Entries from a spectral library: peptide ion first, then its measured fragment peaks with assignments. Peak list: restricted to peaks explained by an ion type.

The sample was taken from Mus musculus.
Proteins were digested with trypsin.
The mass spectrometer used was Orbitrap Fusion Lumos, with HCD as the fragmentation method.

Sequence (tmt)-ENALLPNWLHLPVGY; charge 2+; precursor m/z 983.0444
770.462 / 999 = b5
657.378 / 428 = b4
1280.721 / 203 = b9
1167.637 / 184 = b8
544.294 / 157 = b3
159.092 / 140 = W immonium
1139.641 / 95 = a8
212.103 / 93 = int(PN)
398.183 / 74 = int(PNW)
169.134 / 74 = int(PV-CO)
435.224 / 73 = y4
629.383 / 52 = a4
223.156 / 52 = int(LH-CO)
251.150 / 52 = int(LH)
742.467 / 51 = a5
197.129 / 50 = int(PV)
473.257 / 40 = b2
709.394 / 38 = b10++
516.299 / 38 = a3
230.170 / 33 = tag ion
648.326 / 31 = int(PNWLH)
1263.694 / 29 = b9-NH3
511.267 / 28 = int(LPNW)
1252.725 / 27 = a9
359.213 / 27 = b1
761.412 / 24 = int(PNWLHL)
254.150 / 19 = int(PVG)
1417.778 / 18 = b10
211.144 / 17 = int(LP)
548.309 / 17 = y5
Est. probability: 99%